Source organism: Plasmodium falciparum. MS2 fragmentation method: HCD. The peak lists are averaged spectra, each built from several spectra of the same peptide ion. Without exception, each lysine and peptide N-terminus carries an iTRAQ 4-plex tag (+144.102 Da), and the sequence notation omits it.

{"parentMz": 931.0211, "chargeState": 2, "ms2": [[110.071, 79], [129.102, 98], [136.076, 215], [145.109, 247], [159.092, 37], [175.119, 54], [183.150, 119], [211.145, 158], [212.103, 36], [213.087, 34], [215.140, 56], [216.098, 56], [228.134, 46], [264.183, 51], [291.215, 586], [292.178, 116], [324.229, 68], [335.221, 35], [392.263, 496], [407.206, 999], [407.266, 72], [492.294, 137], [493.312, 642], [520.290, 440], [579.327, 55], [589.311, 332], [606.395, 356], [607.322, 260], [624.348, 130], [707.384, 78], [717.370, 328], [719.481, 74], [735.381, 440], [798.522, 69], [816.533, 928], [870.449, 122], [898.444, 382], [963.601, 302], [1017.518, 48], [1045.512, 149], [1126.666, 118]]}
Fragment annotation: 291.215 y1, 392.263 y2, 493.312 y3, 606.395 y4, 719.481 y5, 816.533 y6, 963.601 y7, 1126.666 y8, 292.178 b1, 407.206 b2, 520.290 b3, 607.322 b4, 735.381 b5, 898.444 b6, 1045.512 b7, 798.522 y6-H2O, 589.311 b4-H2O, 717.370 b5-H2O, 264.183 a1, 492.294 a3, 579.327 a4, 707.384 a5, 870.449 a6, 1017.518 a7, 183.150 PL-CO internal, 211.145 PL internal, 215.140 LT internal, 216.098 SQ internal, 324.229 PLL internal, 136.076 immonium Y, 145.109 cleaved tag
Interpretation: FDLSQYFPLLTTK
Probability: 99%
Mods: only the fixed ones; Formula: C84[13C]6H137N17[15N]2O23; Monoisotopic mass: 1860.0277 Da; Matched intensity: 93%; Bond coverage: 12 of 12; Order not fixed by the main ion series: none